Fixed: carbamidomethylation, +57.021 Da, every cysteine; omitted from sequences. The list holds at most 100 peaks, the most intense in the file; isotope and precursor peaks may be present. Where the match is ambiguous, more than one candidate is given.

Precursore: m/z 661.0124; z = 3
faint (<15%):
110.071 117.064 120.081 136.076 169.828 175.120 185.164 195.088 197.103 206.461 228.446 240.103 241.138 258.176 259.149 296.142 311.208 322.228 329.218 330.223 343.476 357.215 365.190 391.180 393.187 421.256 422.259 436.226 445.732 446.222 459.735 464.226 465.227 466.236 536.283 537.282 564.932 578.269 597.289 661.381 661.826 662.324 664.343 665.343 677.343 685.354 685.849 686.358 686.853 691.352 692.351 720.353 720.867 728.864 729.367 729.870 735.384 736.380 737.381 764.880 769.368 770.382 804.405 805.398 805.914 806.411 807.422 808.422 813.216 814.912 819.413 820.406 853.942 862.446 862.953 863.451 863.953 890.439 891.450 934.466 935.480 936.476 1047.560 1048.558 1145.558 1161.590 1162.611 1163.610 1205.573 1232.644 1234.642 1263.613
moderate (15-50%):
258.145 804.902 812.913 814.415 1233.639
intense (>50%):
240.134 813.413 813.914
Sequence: GSLVPASHANLQAAQDFVR
Assignment confidence: 99%
Mods: none
Precursor mass error: -1.2 ppm
Bond coverage: 14 of 18
Organism: Rattus norvegicus
Residues the ladder does not order: G1-L3, P5-A6, F17-V18
Annotation: {"110.071": "imm. H", "117.064": "a(2)", "120.081": "imm. F", "175.120": "y(1)", "240.134": "b(3)-H2O", "241.138": "b(3)-H2O isotope", "258.145": "b(3)", "259.149": "b(3) isotope", "329.218": "a(4)", "330.223": "a(4) isotope", "357.215": "b(4)", "393.187": "int. PASH", "421.256": "y(3)", "422.259": "y(3) isotope", "464.226": "int. PASHA", "536.283": "y(4)", "578.269": "int. PASHAN", "664.343": "y(5)", "665.343": "y(5) isotope", "685.354": "y(12) 2+", "720.353": "y(13)-NH3 2+", "728.864": "y(13) 2+", "735.384": "y(6)", "804.405": "y(15)-NH3 2+", "804.902": "y(15)-NH3 2+ isotope", "805.398": "y(15)-NH3 2+ 2nd isotope", "806.411": "y(7)", "812.913": "y(15) 2+", "853.942": "y(16)-NH3 2+", "862.446": "y(16) 2+", "934.466": "b(10)", "1047.560": "b(11)", "1161.590": "y(10)", "1232.644": "y(11)"}

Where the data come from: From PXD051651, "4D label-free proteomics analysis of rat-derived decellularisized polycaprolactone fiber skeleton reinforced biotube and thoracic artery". Sample species: Rattus norvegicus. The study profiles the proteins in two decellularized rat-derived scaffolds to judge their capacity to induce vascular regeneration as vascular grafts. It compares a decellularized polycaprolactone fiber skeleton reinforced biotube with decellularized thoracic artery using label-free proteomics. Decellularized scaffolds trypsin-digested; peptides separated on EASY-nLC 1000 nano-UHPLC, NSI ionization, analysed label-free (4D) on Orbitrap Exploris 480. Sample details: material: decellularized polycaprolactone fiber reinforced biotube. Enzymatic digestion was performed using trypsin. MS/MS fragmentation: HCD.